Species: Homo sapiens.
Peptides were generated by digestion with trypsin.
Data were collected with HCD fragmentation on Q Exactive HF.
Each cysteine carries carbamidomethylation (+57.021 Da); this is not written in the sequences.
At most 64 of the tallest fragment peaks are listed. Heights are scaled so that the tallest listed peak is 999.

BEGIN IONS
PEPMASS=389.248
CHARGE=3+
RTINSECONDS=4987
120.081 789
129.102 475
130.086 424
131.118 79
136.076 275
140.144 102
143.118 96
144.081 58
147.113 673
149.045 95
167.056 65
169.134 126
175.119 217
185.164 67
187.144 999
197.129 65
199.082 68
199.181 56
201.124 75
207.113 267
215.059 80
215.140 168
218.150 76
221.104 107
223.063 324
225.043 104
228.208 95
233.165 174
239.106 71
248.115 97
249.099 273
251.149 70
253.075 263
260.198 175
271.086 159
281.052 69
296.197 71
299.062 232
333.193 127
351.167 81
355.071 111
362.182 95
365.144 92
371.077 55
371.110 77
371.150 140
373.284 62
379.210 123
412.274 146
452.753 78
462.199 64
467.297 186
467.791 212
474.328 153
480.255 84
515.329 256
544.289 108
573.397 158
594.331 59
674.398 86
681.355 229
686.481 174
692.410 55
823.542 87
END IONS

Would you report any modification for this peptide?
None.

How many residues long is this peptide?
The peptide is 10 residues long.

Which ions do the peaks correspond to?
m/z 147.113: y1
m/z 260.198: y2
m/z 373.284: y3
m/z 187.144: y3(2+)
m/z 474.328: y4
m/z 573.397: y5
m/z 686.481: y6
m/z 823.542: y7
m/z 412.274: y7(2+)
m/z 215.140: b2
m/z 480.255: b4
m/z 692.410: b6
m/z 129.102: y1-H2O
m/z 130.086: y1-NH3
m/z 467.297: y8-H2O(2+)
m/z 467.791: y8-NH3(2+)
m/z 197.129: b2-H2O
m/z 674.398: b6-H2O
m/z 379.210: internal LQH

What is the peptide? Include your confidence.
1) TLQHIVTLLK, confident, 99%

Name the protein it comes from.
Conserved oligomeric Golgi complex subunit 7 (COG7, P83436), residues 732 to 741.

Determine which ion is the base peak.
m/z 187.144 corresponds to y3(2+), i.e. the last 3 residues (LLK), charge 2+.